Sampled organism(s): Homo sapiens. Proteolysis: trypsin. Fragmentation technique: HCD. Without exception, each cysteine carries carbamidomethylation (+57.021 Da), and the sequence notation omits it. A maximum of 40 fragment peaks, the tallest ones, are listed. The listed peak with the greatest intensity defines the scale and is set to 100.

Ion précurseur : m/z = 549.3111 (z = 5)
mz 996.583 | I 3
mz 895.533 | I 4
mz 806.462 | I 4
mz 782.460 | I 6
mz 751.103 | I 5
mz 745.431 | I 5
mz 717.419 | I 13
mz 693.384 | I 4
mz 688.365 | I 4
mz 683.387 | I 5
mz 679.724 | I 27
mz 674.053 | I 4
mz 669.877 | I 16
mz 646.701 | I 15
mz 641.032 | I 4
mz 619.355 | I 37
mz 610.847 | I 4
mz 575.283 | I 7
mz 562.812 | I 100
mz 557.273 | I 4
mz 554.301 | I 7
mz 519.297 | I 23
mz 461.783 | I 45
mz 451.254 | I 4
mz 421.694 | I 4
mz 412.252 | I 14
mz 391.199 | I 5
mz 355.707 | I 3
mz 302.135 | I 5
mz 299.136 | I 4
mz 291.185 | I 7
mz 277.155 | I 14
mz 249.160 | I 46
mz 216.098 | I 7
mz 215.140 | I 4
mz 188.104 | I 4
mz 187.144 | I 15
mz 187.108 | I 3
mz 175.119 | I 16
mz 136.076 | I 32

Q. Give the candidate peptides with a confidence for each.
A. YINTTLVSRIGSVTISDVLEIHRR
P(correct): 99%

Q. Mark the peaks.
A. {"175.119": "y1+", "291.185": "y4++", "355.707": "y5++", "412.252": "y6++", "461.783": "y7++", "519.297": "y8++", "562.812": "y9++", "619.355": "y10++", "669.877": "y11++", "646.701": "y17+++", "679.724": "y18+++", "717.419": "y19+++", "751.103": "y20+++", "277.155": "b2+", "391.199": "b3+", "451.254": "y3-NH3+", "693.384": "y5-NH3+", "806.462": "y6-NH3+", "554.301": "y9-NH3++", "610.847": "y10-NH3++", "575.283": "b5-H2O+", "688.365": "b6-H2O+", "249.160": "a2+", "187.108": "internal VS", "187.144": "internal TL-CO", "188.104": "internal NT-CO", "215.140": "internal TL", "216.098": "internal NT", "302.135": "internal SDV", "136.076": "Y immonium"}